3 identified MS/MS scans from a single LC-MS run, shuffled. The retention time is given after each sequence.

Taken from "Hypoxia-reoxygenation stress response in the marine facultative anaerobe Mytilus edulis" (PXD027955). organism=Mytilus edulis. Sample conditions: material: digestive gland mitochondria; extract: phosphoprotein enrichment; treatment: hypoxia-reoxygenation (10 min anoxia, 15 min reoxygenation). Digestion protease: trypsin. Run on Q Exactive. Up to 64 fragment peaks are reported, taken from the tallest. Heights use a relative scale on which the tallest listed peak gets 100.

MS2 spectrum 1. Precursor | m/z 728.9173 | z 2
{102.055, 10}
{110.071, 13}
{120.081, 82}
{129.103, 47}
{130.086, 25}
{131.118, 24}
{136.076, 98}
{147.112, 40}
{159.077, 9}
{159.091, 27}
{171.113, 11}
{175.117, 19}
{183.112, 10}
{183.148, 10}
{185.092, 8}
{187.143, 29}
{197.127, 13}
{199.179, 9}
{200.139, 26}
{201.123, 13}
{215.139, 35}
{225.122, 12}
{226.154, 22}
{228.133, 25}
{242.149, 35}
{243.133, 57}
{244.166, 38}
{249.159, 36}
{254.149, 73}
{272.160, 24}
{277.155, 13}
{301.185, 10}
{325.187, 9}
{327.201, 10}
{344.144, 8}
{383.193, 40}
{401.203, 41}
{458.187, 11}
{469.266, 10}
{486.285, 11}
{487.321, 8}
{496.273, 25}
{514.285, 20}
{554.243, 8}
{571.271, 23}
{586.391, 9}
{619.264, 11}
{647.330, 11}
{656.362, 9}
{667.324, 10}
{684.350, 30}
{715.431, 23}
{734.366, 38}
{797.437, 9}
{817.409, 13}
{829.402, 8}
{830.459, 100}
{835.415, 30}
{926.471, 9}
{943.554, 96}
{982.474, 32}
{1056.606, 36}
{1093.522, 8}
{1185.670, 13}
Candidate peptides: {"GTIEILN(+0.98)EVNLIK": "very strong, 99%"}
What each peak is:
{102.055, 10} imm. E
{110.071, 13} unassigned
{120.081, 82} unassigned
{129.103, 47} y1-H2O
{130.086, 25} y1-NH3
{131.118, 24} unassigned
{136.076, 98} unassigned
{147.112, 40} y1
{159.077, 9} b2
{159.091, 27} unassigned
{171.113, 11} unassigned
{175.117, 19} unassigned
{183.112, 10} unassigned
{183.148, 10} unassigned
{185.092, 8} unassigned
{187.143, 29} unassigned
{197.127, 13} unassigned
{199.179, 9} unassigned
{200.139, 26} unassigned
{201.123, 13} unassigned
{215.139, 35} unassigned
{225.122, 12} unassigned
{226.154, 22} unassigned
{228.133, 25} unassigned
{242.149, 35} unassigned
{243.133, 57} unassigned
{244.166, 38} a3
{249.159, 36} unassigned
{254.149, 73} b3-H2O
{272.160, 24} b3
{277.155, 13} unassigned
{301.185, 10} unassigned
{325.187, 9} unassigned
{327.201, 10} internal VNL
{344.144, 8} internal N(+0.98)EV
{383.193, 40} b4-H2O
{401.203, 41} b4
{458.187, 11} internal N(+0.98)EVN
{469.266, 10} unassigned
{486.285, 11} unassigned
{487.321, 8} y4
{496.273, 25} b5-H2O
{514.285, 20} b5
{554.243, 8} unassigned
{571.271, 23} unassigned
{586.391, 9} y5
{619.264, 11} unassigned
{647.330, 11} unassigned
{656.362, 9} unassigned
{667.324, 10} unassigned
{684.350, 30} unassigned
{715.431, 23} y6
{734.366, 38} unassigned
{797.437, 9} unassigned
{817.409, 13} unassigned
{829.402, 8} unassigned
{830.459, 100} y7
{835.415, 30} unassigned
{926.471, 9} unassigned
{943.554, 96} y8
{982.474, 32} unassigned
{1056.606, 36} unassigned
{1093.522, 8} unassigned
{1185.670, 13} y10
RT: 117.1 min

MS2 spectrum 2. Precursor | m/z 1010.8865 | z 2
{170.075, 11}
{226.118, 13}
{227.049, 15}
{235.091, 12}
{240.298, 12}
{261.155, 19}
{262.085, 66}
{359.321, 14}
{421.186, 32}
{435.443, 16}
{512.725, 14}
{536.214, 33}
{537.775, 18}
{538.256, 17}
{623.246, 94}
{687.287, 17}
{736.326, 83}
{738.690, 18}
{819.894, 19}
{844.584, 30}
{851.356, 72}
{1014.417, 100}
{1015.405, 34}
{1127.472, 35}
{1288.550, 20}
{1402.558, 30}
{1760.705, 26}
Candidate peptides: {"TC(+57.02)NNEDC(+57.02)LYDLSDC(+57.02)NK": "very strong, 99%"}
What each peak is:
{170.075, 11} unassigned
{226.118, 13} unassigned
{227.049, 15} unassigned
{235.091, 12} unassigned
{240.298, 12} unassigned
{261.155, 19} y2
{262.085, 66} b2
{359.321, 14} unassigned
{421.186, 32} y3
{435.443, 16} unassigned
{512.725, 14} unassigned
{536.214, 33} y4
{537.775, 18} unassigned
{538.256, 17} unassigned
{623.246, 94} y5
{687.287, 17} unassigned
{736.326, 83} y6
{738.690, 18} unassigned
{819.894, 19} unassigned
{844.584, 30} unassigned
{851.356, 72} y7
{1014.417, 100} y8
{1015.405, 34} unassigned
{1127.472, 35} unassigned
{1288.550, 20} unassigned
{1402.558, 30} y11
{1760.705, 26} unassigned
RT: 76.7 min

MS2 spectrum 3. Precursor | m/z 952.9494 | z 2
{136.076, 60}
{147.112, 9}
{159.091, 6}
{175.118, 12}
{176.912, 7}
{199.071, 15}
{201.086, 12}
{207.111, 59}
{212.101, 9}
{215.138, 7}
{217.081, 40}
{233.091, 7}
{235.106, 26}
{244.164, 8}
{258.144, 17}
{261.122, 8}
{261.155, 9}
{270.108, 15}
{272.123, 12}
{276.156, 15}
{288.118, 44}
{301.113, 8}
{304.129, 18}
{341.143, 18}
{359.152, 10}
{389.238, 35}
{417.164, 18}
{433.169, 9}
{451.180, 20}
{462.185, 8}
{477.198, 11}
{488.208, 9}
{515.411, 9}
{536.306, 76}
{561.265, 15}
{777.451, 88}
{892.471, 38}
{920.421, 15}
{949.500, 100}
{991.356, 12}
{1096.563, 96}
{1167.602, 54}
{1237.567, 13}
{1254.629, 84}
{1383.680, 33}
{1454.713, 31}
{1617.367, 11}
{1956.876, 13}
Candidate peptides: {"AYSEAESAFGN(+0.98)GALFLEK": "very strong, 99%"}
What each peak is:
{136.076, 60} imm. Y
{147.112, 9} y1
{159.091, 6} unassigned
{175.118, 12} unassigned
{176.912, 7} unassigned
{199.071, 15} internal SE-H2O
{201.086, 12} internal EA
{207.111, 59} a2
{212.101, 9} unassigned
{215.138, 7} unassigned
{217.081, 40} internal SE
{233.091, 7} unassigned
{235.106, 26} b2
{244.164, 8} unassigned
{258.144, 17} y2-H2O
{261.122, 8} unassigned
{261.155, 9} unassigned
{270.108, 15} internal SEA-H2O
{272.123, 12} unassigned
{276.156, 15} y2
{288.118, 44} internal SEA
{301.113, 8} internal GN(+0.98)GA
{304.129, 18} b3-H2O
{341.143, 18} unassigned
{359.152, 10} internal AESA
{389.238, 35} y3
{417.164, 18} unassigned
{433.169, 9} b4-H2O
{451.180, 20} b4
{462.185, 8} unassigned
{477.198, 11} unassigned
{488.208, 9} unassigned
{515.411, 9} unassigned
{536.306, 76} y4
{561.265, 15} unassigned
{777.451, 88} y7
{892.471, 38} y8
{920.421, 15} unassigned
{949.500, 100} y9
{991.356, 12} unassigned
{1096.563, 96} y10
{1167.602, 54} y11
{1237.567, 13} unassigned
{1254.629, 84} y12
{1383.680, 33} y13
{1454.713, 31} y14
{1617.367, 11} unassigned
{1956.876, 13} unassigned
RT: 118.0 min